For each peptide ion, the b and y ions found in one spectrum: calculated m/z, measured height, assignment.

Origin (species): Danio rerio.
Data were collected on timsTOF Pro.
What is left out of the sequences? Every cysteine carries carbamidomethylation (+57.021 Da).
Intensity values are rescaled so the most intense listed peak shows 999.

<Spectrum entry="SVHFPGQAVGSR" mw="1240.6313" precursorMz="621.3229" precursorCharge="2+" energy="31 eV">
<masses>319.172 324.167 418.241 471.235 489.278 568.288 617.337 625.309 674.358 753.368 771.411 824.405 918.479 1055.538</masses>
<heights>130 999 31 690 93 103 144 127 192 89 975 223 316 93</heights>
<annotation>"y3" "b3" "y4" "b4" "y5" "b5" "y6" "b6" "y7" "b7" "y8" "b8" "y9" "y10"</annotation>
</Spectrum>

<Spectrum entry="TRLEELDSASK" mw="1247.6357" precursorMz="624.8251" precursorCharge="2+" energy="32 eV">
<masses>234.145 258.156 305.182 371.240 392.214 500.283 507.241 620.325 629.325 742.409 749.368 857.436 878.410 944.468 991.494 1015.505 1102.537 1147.595</masses>
<heights>136 272 142 443 710 284 318 170 749 216 193 999 51 471 204 454 250 57</heights>
<annotation>"y2" "b2" "y3" "b3" "y4" "b4" "y5" "y6" "b5" "b6" "y7" "b7" "y8" "b8" "y9" "b9" "b10" "y10"</annotation>
</Spectrum>

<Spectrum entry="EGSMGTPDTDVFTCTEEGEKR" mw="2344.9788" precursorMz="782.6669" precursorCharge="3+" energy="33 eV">
<masses>274.103 303.214 405.144 424.709 462.165 489.278 504.724 555.248 563.213 618.321 628.782 660.266 678.317 747.363 775.293 786.354 843.867 848.411 892.394 942.918 971.428 991.367 1008.441 1036.949 1080.465 1108.975 1109.489 1237.504 1256.558</masses>
<heights>561 80 123 294 69 246 187 246 198 502 59 102 134 272 80 385 48 353 999 182 235 267 139 379 513 112 187 160 75</heights>
<annotation>"b3" "y2" "b4" "y7^2" "b5" "y4" "y8^2" "y9^2" "b6" "y5" "y10^2" "b7" "y11^2" "y6" "b8" "y13^2" "y14^2" "y7" "y15^2" "y16^2" "y17^2" "b10" "y8" "y18^2" "y19^2" "y20^2" "y9" "b12" "y10"</annotation>
</Spectrum>

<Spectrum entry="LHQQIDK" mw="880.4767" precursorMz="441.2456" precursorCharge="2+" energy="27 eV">
<masses>251.150 262.140 375.224 379.209 503.282 507.267 620.352 631.341 735.378 768.400</masses>
<heights>289 289 233 183 322 999 228 377 50 155</heights>
<annotation>"b2" "y2" "y3" "b3" "y4" "b4" "b5" "y5" "b6" "y6"</annotation>
</Spectrum>

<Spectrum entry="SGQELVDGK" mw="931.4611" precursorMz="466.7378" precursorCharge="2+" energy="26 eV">
<masses>204.134 319.161 402.162 418.230 515.246 531.314 614.314 660.356 729.341 788.415 845.436</masses>
<heights>459 786 557 999 934 197 147 606 344 311 753</heights>
<annotation>"y2" "y3" "b4" "y4" "b5" "y5" "b6" "y6" "b7" "y7" "y8"</annotation>
</Spectrum>

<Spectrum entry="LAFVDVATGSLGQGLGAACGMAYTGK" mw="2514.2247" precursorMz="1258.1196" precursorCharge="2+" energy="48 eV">
<masses>305.182 468.245 539.282 546.292 645.361 716.398 727.344 817.445 887.375 958.412 961.499 1029.449 1074.583 1086.471 1131.604 1199.555 1256.576 1259.663 1698.794</masses>
<heights>814 671 342 542 471 671 128 285 157 542 143 271 143 300 185 285 999 143 342</heights>
<annotation>"y3" "y4" "y5" "b5" "b6" "b7" "y7" "b8" "y8" "y9" "b10" "y10" "b11" "y11" "b12" "y12" "y13" "b13" "y18"</annotation>
</Spectrum>

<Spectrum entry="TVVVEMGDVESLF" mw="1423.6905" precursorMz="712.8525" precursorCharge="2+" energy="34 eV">
<masses>201.123 279.170 300.192 366.202 399.260 495.245 528.303 659.343 716.365 766.362 831.392 897.402 930.460 1026.445 1059.503 1125.513 1146.535</masses>
<heights>364 541 999 229 333 728 291 343 385 291 416 94 270 94 104 219 749</heights>
<annotation>"b2" "y2" "b3" "y3" "b4" "y4" "b5" "b6" "b7" "y7" "b8" "y8" "b9" "y9" "b10" "y10" "b11"</annotation>
</Spectrum>

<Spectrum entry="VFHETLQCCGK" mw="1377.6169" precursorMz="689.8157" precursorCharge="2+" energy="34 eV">
<masses>204.134 364.165 384.203 513.246 524.196 614.293 652.254 727.377 765.338 855.436 866.386 995.428 1015.467 1132.487 1232.519</masses>
<heights>527 413 568 436 409 173 604 168 322 241 999 236 150 168 104</heights>
<annotation>"y2" "y3" "b3" "b4" "y4" "b5" "y5" "b6" "y6" "b7" "y7" "y8" "b8" "y9" "b10"</annotation>
</Spectrum>

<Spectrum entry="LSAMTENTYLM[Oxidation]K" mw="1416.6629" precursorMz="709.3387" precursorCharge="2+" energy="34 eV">
<masses>272.160 294.148 403.201 407.232 504.249 570.296 633.291 671.343 747.334 785.386 848.382 914.429 1011.445 1015.477 1146.517 1217.554 1304.586</masses>
<heights>999 415 229 191 420 240 371 459 235 437 131 279 158 453 360 93 60</heights>
<annotation>"b3" "y2" "b4" "y3" "b5" "y4" "b6" "y5" "b7" "y6" "b8" "y7" "b9" "y8" "y9" "y10" "y11"</annotation>
</Spectrum>

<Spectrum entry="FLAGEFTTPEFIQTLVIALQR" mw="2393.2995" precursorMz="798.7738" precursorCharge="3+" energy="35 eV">
<masses>261.160 303.178 389.218 416.262 487.299 518.261 521.324 600.383 665.329 699.451 764.448 766.377 812.535 814.972 867.425 913.583 1041.641 1067.581 1093.520 1124.123 1154.726 1240.589 1301.794 1353.672 1527.889</masses>
<heights>500 999 523 547 428 488 523 630 820 547 511 274 464 666 619 202 345 262 571 107 107 119 214 250 274</heights>
<annotation>"b2" "y2" "b4" "y3" "y4" "b5" "y9^2" "y5" "b6" "y6" "y13^2" "b7" "y7" "y14^2" "b8" "y8" "y9" "y19^2" "b10" "y20^2" "y10" "b11" "y11" "b12" "y13"</annotation>
</Spectrum>

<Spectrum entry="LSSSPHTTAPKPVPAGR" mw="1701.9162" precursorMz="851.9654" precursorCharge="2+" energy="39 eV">
<masses>400.230 596.352 609.299 710.347 811.394 821.499 882.432 892.536 979.484 993.584 1094.632 1107.579 1231.691 1303.700</masses>
<heights>649 400 400 599 150 999 999 150 183 400 416 150 200 166</heights>
<annotation>"y4" "y6" "b6" "b7" "b8" "y8" "b9" "y9" "b10" "y10" "y11" "b11" "y12" "b13"</annotation>
</Spectrum>

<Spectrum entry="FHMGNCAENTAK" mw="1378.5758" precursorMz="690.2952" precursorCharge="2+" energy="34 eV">
<masses>285.135 319.198 416.175 433.241 473.197 562.283 587.240 633.320 747.270 793.351 818.307 907.394 947.350 964.415 1061.393 1095.456</masses>
<heights>999 86 459 268 168 118 150 91 91 245 245 136 200 304 236 291</heights>
<annotation>"b2" "y3" "b3" "y4" "b4" "y5" "b5" "y6" "b6" "y7" "b7" "y8" "b8" "y9" "b9" "y10"</annotation>
</Spectrum>

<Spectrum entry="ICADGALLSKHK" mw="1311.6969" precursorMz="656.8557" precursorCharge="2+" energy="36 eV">
<masses>274.122 284.172 345.159 412.267 460.186 499.299 517.208 588.245 612.383 725.467 796.504 853.525 901.445 968.552 1039.589 1199.620</masses>
<heights>333 284 401 999 568 450 509 401 578 274 215 343 118 225 607 235</heights>
<annotation>"b2" "y2" "b3" "y3" "b4" "y4" "b5" "b6" "y5" "y6" "y7" "y8" "b9" "y9" "y10" "y11"</annotation>
</Spectrum>